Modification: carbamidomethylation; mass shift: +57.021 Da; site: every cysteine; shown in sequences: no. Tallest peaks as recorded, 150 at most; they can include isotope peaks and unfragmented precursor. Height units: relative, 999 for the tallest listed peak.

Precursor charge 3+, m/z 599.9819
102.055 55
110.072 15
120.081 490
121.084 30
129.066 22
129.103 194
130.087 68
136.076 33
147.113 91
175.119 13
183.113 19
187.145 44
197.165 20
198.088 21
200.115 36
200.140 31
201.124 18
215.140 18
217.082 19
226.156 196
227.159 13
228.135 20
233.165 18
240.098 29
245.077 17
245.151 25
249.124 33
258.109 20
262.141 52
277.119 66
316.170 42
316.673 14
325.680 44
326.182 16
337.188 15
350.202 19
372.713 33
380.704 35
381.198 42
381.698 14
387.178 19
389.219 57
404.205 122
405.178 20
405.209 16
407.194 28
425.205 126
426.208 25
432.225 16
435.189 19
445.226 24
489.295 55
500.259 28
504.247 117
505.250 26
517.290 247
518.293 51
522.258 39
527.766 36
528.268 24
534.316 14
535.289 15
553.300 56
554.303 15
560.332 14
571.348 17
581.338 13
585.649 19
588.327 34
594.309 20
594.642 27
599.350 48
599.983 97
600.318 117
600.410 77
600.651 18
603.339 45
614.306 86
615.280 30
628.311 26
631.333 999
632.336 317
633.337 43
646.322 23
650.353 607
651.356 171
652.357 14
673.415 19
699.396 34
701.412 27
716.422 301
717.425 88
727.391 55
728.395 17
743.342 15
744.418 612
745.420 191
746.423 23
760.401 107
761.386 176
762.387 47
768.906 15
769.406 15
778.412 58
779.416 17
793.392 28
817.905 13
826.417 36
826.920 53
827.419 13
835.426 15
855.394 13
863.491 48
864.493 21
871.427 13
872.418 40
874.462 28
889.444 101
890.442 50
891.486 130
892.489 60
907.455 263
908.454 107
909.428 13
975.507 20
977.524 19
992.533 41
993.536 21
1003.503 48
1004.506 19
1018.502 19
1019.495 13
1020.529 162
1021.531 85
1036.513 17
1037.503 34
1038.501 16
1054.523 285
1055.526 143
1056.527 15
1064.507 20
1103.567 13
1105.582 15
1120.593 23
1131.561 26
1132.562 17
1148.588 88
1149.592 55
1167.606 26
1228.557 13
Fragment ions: 102.055: immonium E; 120.081: immonium F; 121.084: immonium F isotope; 129.103: y1-H2O; 130.087: y1-NH3; 136.076: immonium Y; 147.113: y1; 226.156: int. PK; 227.159: int. PK isotope; 240.098: int. EQ-H2O; 249.124: int. FE-CO; 258.109: int. EQ; 262.141: y2; 277.119: int. FE; 325.680: y5++; 326.182: y5++ isotope; 372.713: b6++; 380.704: y6-H2O++; 381.198: y6-NH3++; 381.698: y6-NH3++ isotope; 389.219: int. PKY; 405.178: int. FEQ; 407.194: y3-H2O; 425.205: y3; 426.208: y3 isotope; 445.226: y7-H2O++; 504.247: int. PKYD; 505.250: int. PKYD isotope; 527.766: y8++; 528.268: y8++ isotope; 535.289: y4-H2O; 553.300: y4; 554.303: y4 isotope; 594.309: p-NH3+++; 594.642: p-NH3+++ isotope; 599.983: p+++; 600.318: p+++ isotope; 600.651: p+++ 2nd isotope; 650.353: y5; 651.356: y5 isotope; 652.357: y5 2nd isotope; 760.401: y6-H2O; 761.386: y6-NH3; 762.387: y6-NH3 isotope; 768.906: b12++; 769.406: b12++ isotope; 778.412: y6; 779.416: y6 isotope; 817.905: b13-NH3++; 826.417: b13++; 826.920: b13++ isotope; 827.419: b13++ 2nd isotope; 863.491: a7; 864.493: a7 isotope; 889.444: y7-H2O; 890.442: y7-H2O isotope; 891.486: b7; 892.489: b7 isotope; 907.455: y7; 908.454: y7 isotope; 992.533: a8; 993.536: a8 isotope; 1003.503: b8-NH3; 1004.506: b8-NH3 isotope; 1020.529: b8; 1021.531: b8 isotope; 1036.513: y8-H2O; 1037.503: y8-NH3; 1038.501: y8-NH3 isotope; 1054.523: y8; 1055.526: y8 isotope; 1056.527: y8 2nd isotope; 1120.593: a9; 1131.561: b9-NH3; 1132.562: b9-NH3 isotope; 1148.588: b9; 1149.592: b9 isotope; 1167.606: y9
Peptide: (+42.01)-RFGIN(+0.98)IFEQPKYDK
Assignment confidence: 90%
Chemical formula: C84H124N20O24
Monoisotopic mass: 1796.9097 Da
Intensity explained: 56%
Bond coverage: 9 of 13
Residues the ladder does not order: R1-N5

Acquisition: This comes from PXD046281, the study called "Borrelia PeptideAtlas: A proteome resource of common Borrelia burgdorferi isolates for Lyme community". Organism: Borreliella burgdorferi. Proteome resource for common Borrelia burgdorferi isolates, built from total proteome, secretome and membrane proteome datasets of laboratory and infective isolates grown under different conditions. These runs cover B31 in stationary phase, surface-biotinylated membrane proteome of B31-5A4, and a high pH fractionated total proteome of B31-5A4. Conditions of this sample: run type: fraction series; strain: B31-5A4; extract: total proteome, high pH reversed-phase fractionation; fraction: fraction 12.